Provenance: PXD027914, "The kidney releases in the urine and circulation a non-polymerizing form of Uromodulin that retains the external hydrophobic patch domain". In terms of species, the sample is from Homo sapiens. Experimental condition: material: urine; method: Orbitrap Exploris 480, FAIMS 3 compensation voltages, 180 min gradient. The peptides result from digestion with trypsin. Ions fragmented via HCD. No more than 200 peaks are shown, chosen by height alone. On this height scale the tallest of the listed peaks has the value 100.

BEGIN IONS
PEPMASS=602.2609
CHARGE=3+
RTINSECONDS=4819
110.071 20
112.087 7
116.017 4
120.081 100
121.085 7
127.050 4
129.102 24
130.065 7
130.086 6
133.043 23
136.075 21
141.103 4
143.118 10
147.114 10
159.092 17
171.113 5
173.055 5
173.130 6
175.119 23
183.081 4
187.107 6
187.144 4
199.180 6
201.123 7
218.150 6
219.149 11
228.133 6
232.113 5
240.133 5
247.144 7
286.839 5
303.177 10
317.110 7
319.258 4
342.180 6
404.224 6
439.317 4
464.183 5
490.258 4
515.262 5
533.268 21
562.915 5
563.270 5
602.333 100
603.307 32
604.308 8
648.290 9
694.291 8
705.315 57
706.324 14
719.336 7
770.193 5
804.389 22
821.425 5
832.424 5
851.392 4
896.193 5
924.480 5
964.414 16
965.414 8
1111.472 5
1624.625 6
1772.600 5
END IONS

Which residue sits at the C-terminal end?
Arginine, symbol R.

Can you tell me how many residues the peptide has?
Residue count: 15.

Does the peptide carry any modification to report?
The answer is yes: carbamidomethylation on C8.

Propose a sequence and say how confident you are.
VFSDNMFC(cam)VGDETQR (very strong)

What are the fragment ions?
| m/z | ion |
|---|---|
| 112.087 | imm R-NH3 |
| 120.081 | imm F |
| 121.085 | imm F iso1 |
| 133.043 | imm C(cam) |
| 173.055 | int. GD |
| 175.119 | y1 |
| 219.149 | a2 |
| 247.144 | b2 |
| 303.177 | y2 |
| 317.110 | int. SDN |
| 404.224 | y3 |
| 515.262 | y4-H2O |
| 533.268 | y4 |
| 648.290 | y5 |
| 694.291 | b6 |
| 705.315 | y6 |
| 706.324 | y6 iso1 |
| 804.389 | y7 |
| 964.414 | y8 |
| 965.414 | y8 iso1 |
| 1111.472 | y9 |

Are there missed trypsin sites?
No.

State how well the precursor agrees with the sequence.
theoretical_mz=602.2591; error=+2.9 ppm.

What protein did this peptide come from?
Complement C1r subcomponent-like protein (C1RL, Q9NZP8), residues 414 to 428.

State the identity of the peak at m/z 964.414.
The ion y8 accounts for m/z 964.414: the last 8 residues (CVGDETQR), charge 1+.